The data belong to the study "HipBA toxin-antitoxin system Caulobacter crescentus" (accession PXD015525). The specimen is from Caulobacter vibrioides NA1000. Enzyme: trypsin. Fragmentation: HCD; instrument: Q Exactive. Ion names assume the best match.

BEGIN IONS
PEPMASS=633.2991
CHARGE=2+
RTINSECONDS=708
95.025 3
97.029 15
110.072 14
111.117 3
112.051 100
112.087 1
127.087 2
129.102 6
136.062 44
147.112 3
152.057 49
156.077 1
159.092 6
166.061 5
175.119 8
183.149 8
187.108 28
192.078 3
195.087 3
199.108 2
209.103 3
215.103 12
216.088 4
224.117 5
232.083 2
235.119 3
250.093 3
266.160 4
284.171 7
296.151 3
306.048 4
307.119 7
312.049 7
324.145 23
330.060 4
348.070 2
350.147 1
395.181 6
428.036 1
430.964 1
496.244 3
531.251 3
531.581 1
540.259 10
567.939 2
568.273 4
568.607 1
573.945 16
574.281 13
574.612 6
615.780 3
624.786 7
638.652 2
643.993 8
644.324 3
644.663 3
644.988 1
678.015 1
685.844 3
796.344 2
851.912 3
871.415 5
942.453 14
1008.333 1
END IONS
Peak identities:
147.112: y1
284.171: y2
871.415: y7
942.453: y8
540.259: y9^2
324.145: b2
395.181: b3
129.102: y1-H2O
266.160: y2-H2O
531.251: y9-H2O^2
296.151: a2
624.786: precursor-NH3^2
110.072: Imm-H
159.092: Imm-W
Ranked matches:
* WHAVEETEHK | 99%
Elemental formula: C56H80N16O18
Precursor mass error: -0.0 ppm
Intensity explained: 21%
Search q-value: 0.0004
Residues the ladder does not order: V4-E8